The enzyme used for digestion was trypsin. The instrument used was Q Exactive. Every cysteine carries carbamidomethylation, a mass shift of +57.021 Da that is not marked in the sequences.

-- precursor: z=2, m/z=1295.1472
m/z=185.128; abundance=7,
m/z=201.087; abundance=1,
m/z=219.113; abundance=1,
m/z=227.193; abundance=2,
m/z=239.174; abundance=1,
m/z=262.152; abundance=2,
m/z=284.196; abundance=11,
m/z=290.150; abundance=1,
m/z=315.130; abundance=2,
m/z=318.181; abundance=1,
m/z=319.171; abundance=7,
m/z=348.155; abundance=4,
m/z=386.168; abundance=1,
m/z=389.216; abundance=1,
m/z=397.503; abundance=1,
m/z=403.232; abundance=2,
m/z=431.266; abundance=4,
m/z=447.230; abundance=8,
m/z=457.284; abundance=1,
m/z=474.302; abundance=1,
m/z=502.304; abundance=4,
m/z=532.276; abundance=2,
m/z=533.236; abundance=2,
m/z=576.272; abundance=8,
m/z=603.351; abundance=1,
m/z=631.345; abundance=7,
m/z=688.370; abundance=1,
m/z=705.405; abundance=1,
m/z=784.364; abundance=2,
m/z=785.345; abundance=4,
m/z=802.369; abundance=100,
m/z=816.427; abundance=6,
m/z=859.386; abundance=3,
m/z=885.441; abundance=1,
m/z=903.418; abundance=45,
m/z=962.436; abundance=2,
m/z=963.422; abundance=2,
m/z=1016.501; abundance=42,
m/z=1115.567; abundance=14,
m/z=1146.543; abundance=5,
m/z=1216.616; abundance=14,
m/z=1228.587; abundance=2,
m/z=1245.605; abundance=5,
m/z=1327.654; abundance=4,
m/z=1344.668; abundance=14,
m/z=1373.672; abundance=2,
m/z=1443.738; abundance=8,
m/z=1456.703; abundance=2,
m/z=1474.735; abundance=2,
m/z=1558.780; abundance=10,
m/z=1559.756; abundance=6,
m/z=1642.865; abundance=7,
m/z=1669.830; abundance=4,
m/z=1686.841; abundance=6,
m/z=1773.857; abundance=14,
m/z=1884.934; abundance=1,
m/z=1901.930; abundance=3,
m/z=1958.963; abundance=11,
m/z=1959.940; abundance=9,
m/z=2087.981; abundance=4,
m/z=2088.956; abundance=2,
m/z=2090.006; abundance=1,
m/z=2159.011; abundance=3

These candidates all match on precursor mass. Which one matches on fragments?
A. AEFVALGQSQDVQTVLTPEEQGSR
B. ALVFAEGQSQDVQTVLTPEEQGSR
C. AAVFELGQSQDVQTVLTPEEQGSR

Result: B, ALVFAEGQSQDVQTVLTPEEQGSR.

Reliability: very high, 99%
Peaks accounted for: 262.152 -> y2 | 319.171 -> y3 | 447.230 -> y4 | 576.272 -> y5 | 802.369 -> y7 | 903.418 -> y8 | 1016.501 -> y9 | 1115.567 -> y10 | 1216.616 -> y11 | 1344.668 -> y12 | 1443.738 -> y13 | 1558.780 -> y14 | 1773.857 -> y16 | 1901.930 -> y17 | 1958.963 -> y18 | 2087.981 -> y19 | 2159.011 -> y20 | 185.128 -> b2 | 284.196 -> b3 | 431.266 -> b4 | 502.304 -> b5 | 631.345 -> b6 | 688.370 -> b7 | 816.427 -> b8 | 1146.543 -> b11 | 1245.605 -> b12 | 1373.672 -> b13 | 1474.735 -> b14 | 1686.841 -> b16 | 784.364 -> y7-18 | 785.345 -> y7-17 | 1327.654 -> y12-17 | 885.441 -> b9-18 | 1228.587 -> b12-17 | 1456.703 -> b14-18 | 1669.830 -> b16-17 | 603.351 -> a6 | 201.087 -> int(AE) | 219.113 -> int(FA) | 315.130 -> int(EGQ) | 318.181 -> int(VFA) | 348.155 -> int(FAE) | 386.168 -> int(AEGQ)